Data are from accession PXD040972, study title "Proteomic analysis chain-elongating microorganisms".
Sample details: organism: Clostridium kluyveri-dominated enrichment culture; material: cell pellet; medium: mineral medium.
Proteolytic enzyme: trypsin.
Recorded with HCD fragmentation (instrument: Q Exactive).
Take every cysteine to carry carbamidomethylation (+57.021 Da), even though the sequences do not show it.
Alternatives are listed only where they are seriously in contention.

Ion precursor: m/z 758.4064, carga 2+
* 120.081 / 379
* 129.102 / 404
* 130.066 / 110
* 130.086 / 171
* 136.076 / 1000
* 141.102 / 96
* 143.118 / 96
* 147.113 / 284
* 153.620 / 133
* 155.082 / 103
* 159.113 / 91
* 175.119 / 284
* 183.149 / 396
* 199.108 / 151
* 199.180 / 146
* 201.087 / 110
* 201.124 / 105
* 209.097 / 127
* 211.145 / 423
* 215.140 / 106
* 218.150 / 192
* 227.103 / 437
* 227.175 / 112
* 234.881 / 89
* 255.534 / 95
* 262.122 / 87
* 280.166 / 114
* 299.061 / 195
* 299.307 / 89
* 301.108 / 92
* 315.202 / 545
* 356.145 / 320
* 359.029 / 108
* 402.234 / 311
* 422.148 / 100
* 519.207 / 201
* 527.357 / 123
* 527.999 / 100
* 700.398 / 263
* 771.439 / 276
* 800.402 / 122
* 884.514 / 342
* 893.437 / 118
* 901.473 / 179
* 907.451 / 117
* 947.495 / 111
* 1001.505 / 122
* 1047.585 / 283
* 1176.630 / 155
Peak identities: 147.113 y1+ | 218.150 y2+ | 315.202 y3+ | 402.234 y4+ | 700.398 y7+ | 771.439 y8+ | 884.514 y9+ | 1047.585 y10+ | 1176.630 y11+ | 211.145 b2+ | 1001.505 b9+ | 129.102 y1-H2O+ | 130.086 y1-NH3+ | 201.124 y2-NH3+ | 183.149 a2+ | 199.108 internal-PE-CO | 227.103 internal-PE | 356.145 internal-PEE | 519.207 internal-PEEY | 136.076 immonium Y
ID: LPEEYIANALSPAK
Confidence: 0.99
Calculated mass: 1514.7981 Da; Precursor error: +0.1 ppm; Matched intensity: 63%; Bonds covered: 11 of 13; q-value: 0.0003; Order taken from the database: L1-P2, N8-A9